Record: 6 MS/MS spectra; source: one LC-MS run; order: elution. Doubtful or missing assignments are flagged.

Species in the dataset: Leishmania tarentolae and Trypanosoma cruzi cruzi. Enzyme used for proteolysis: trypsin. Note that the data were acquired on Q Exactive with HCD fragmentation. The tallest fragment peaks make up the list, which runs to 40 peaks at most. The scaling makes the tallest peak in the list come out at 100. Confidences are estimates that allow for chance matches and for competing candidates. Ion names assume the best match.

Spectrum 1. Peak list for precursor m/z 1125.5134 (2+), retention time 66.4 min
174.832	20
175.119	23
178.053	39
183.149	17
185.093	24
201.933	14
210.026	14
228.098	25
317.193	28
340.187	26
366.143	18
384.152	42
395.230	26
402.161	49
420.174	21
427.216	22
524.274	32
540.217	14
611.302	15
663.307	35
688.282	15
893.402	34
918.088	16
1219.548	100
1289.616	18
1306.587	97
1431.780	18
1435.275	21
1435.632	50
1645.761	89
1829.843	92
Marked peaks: 175.12 is y1, 317.19 is y3, 663.31 is y7, 893.40 is y9, 1219.55 is y12, 1306.59 is y13, 1435.63 is y14, 1645.76 is y16, 1829.84 is y18, 420.17 is b5, 402.16 is b5-H2O, 185.09 is int(PS), 340.19 is int(PLE), 395.23 is int(PSPL), 427.22 is int(SPLE), 524.27 is int(PSPLE), 611.30 is int(PSPLES)
First choice: SSSSAPSPLESPTQTEGSSDAAR via the M+1 peak
Match probability: 90%
Calculated monoisotopic mass: 2248.0091 Da
Organism: Leishmania tarentolae
Measured neutral mass: 2249.012 Da (M+1 peak)
Stretches of unproven order: S1-A5, P6-S7, P8-L9, P12-Q14, T15-E16, G17-D20

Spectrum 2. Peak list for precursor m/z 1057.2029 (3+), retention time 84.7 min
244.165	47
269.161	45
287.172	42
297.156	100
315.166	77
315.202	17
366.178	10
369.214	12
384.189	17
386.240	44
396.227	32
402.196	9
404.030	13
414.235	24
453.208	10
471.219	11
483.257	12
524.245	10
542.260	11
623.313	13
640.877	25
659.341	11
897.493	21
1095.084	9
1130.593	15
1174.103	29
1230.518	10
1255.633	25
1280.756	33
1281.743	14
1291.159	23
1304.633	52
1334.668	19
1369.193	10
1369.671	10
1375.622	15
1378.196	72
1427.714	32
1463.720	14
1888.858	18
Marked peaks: 244.17 is y2, 315.20 is y3, 1280.76 is y12, 640.88 is y12^2+, 897.49 is y17^2+, 1095.08 is y20^2+, 1130.59 is y21^2+, 1174.10 is y22^2+, 1255.63 is y23^2+, 1291.16 is y24^2+, 1334.67 is y25^2+, 1378.20 is y26^2+, 315.17 is b4, 414.24 is b5, 659.34 is b8, 1375.62 is b14, 1888.86 is b19, 1427.71 is b28^2+, 1369.19 is y26-H2O^2+, 297.16 is b4-H2O, 396.23 is b5-H2O, 483.26 is b6-H2O, 1369.67 is b27-NH3^2+, 287.17 is a4, 386.24 is a5, 369.21 is int(TPVA)
First choice: AGSVVSSAYSAEHEPLTSDGLRRGETPVAPK via the M+1 peak
Match probability: 90%
Calculated monoisotopic mass: 3167.5847 Da
Organism: Leishmania tarentolae
Measured neutral mass: 3168.587 Da (M+1 peak)
Stretches of unproven order: A1-V4, E12-E14, P15-D19, G20-V28, P30-K31

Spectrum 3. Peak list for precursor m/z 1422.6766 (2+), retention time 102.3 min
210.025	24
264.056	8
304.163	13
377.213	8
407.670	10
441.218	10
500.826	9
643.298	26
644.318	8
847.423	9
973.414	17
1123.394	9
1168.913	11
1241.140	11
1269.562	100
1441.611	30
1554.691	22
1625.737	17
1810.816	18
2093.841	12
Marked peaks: 304.16 is y2, 441.22 is y3, 643.30 is y5, 973.41 is y9, 1269.56 is y12, 1441.61 is y14, 1554.69 is y15, 1625.74 is y16, 1810.82 is y18, 847.42 is b8
First choice: LVSQYGQASVNAALGDPQASAGDMAHER via the M+1 peak
Match probability: 90%
Calculated monoisotopic mass: 2842.3304 Da
Organism: Leishmania tarentolae
Measured neutral mass: 2843.339 Da (M+1 peak)
Stretches of unproven order: L1-A8, S9-V10, N11-A12, G15-D16, P17-A19, S20-D23, M24-A25, E27-R28

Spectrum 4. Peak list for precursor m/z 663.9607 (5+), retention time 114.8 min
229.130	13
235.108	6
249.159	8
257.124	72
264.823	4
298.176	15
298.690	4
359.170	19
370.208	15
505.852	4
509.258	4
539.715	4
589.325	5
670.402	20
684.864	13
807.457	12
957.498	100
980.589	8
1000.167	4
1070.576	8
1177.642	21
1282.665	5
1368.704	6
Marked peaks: 670.40 is y5, 807.46 is y6, 1177.64 is y10, 589.33 is y10^2+, 1368.70 is b15, 684.86 is b15^2+, 229.13 is y3-NH3^2+, 298.18 is int(PVT), 359.17 is int(PFN)
First choice: RPKPPGADAHGAAAAPFNLPVTPSSVHPVIWR via the M+2 peak
Match probability: 55%
Measured neutral mass: 3314.767 Da (M+2 peak)

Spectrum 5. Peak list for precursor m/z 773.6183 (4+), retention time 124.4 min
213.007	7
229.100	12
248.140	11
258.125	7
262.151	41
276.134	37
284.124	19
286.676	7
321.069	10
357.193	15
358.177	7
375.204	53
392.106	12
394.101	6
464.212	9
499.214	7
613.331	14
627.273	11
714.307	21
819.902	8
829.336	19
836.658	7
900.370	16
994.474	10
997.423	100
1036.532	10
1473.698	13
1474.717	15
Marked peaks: 262.15 is y2, 464.21 is y4, 627.27 is y5, 714.31 is y6, 829.34 is y7, 900.37 is y8, 997.42 is y9, 499.21 is y9^2+, 276.13 is b2, 375.20 is b3, 258.13 is b2-H2O, 357.19 is b3-H2O, 358.18 is b3-NH3, 248.14 is a2, 284.12 is int(PAD)
First choice: QFVPPGGGASVSFHPDGPLPM(ox)PADSYSDSR via the M+3 peak
Match probability: 85%
Calculated monoisotopic mass: 3087.4032 Da
Organism: Leishmania tarentolae
Measured neutral mass: 3090.444 Da (M+3 peak)
Stretches of unproven order: Q1-F2, P4-M21, S27-D28, S29-R30

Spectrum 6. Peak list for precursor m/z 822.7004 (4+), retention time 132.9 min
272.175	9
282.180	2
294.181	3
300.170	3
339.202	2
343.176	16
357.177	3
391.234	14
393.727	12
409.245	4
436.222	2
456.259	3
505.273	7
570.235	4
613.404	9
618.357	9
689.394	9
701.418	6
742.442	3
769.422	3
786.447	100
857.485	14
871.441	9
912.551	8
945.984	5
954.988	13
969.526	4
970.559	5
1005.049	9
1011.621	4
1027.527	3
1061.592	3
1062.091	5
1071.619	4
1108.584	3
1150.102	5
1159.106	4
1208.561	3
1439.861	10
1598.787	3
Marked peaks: 505.27 is y4, 618.36 is y5, 689.39 is y6, 786.45 is y7, 393.73 is y7^2+, 857.49 is y8, 970.56 is y9, 1071.62 is y10, 701.42 is b7, 954.99 is b17^2+, 1108.58 is b20^2+, 1159.11 is b21^2+, 769.42 is y7-NH3, 945.98 is b17-H2O^2+, 1150.10 is b21-H2O^2+, 282.18 is int(LPA), 409.25 is int(TPPL)
First choice: AKSISTLPALFYERDDTPPLTLAPALTQTR via the M+1 peak
Match probability: 90%
Calculated monoisotopic mass: 3285.7609 Da
Organism: Leishmania tarentolae
Measured neutral mass: 3286.772 Da (M+1 peak)
Stretches of unproven order: A1-L7, P8-T17, P18-L20, T27-R30